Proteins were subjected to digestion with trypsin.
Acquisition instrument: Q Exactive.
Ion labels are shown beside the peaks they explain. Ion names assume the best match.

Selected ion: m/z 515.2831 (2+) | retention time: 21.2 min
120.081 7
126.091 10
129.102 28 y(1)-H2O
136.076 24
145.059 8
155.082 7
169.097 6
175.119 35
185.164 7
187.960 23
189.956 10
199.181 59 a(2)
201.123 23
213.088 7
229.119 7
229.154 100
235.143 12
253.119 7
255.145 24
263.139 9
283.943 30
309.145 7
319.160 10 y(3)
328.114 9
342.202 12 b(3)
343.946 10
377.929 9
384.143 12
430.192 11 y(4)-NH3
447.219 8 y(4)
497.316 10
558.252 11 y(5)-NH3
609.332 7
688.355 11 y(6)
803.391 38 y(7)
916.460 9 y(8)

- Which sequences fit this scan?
  IIDIQQDGK, 0.99

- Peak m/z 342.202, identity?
  Ion b(3) is the peak at m/z 342.202: the first 3 residues (IID), charge 1+.